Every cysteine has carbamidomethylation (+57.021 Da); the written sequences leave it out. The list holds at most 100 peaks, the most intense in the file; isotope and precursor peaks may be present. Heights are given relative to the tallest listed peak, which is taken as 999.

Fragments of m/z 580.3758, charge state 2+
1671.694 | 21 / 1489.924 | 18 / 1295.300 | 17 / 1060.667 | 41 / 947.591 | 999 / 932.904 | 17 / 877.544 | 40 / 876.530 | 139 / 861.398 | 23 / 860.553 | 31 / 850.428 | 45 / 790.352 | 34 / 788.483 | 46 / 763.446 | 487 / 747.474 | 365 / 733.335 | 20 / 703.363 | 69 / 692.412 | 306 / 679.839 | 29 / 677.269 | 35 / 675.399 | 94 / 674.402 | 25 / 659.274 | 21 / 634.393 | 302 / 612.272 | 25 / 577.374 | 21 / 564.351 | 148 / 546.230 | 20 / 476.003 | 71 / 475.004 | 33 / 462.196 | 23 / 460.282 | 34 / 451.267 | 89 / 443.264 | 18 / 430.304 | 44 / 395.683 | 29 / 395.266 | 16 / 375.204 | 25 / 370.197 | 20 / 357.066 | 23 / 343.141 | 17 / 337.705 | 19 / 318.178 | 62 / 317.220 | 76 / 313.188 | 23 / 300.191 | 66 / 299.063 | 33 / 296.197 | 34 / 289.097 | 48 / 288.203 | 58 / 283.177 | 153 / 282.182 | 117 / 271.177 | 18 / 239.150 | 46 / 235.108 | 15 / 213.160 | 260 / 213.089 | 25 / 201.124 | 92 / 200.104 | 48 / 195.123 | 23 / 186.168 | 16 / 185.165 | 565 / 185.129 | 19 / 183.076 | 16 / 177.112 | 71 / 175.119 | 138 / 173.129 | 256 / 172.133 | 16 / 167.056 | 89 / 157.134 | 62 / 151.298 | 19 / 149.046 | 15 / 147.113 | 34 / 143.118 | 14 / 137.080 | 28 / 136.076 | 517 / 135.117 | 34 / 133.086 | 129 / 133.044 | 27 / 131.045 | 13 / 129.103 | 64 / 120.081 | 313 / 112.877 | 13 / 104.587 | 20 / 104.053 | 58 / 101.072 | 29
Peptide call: VLSILGFLGLK
ID confidence: very strong
Modified residues: none; Monoisotopic mass: 1158.7376 Da; Precursor mass error: -0.5 ppm; Intensity explained: 48%; Bond coverage: 9 of 10; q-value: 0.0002; Protein: Uncharacterized protein (Tb04.2H8.1280, D6XFL2); Position in protein: 240-250; Taxon: Trypanosoma brucei; Neutral mass: 1158.737 Da
Peaks accounted for: 120.081 [immonium F], 129.103 [y1-H2O], 147.113 [y1], 173.129 [LS-CO internal], 185.165 [a2], 186.168 [a2 M+1], 201.124 [LS internal], 213.160 [b2], 282.182 [b3-H2O], 300.191 [b3], 317.220 [y3], 375.204 [GFLG internal], 395.266 [b4-H2O], 430.304 [y4], 577.374 [y5], 634.393 [y6], 747.474 [y7], 860.553 [y8], 947.591 [y9], 1060.667 [y10]

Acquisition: The sample is from Trypanosoma brucei. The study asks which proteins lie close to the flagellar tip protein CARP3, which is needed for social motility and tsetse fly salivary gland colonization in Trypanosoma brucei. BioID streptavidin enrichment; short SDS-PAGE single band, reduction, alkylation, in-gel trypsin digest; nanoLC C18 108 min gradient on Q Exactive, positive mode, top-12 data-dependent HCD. Sample details: material: cells; time: bloodstream form. Digested with trypsin. The spectra were recorded on Q Exactive. These are deconvoluted peaks, so an ion of higher charge, the precursor included, can appear at its 1+ m/z.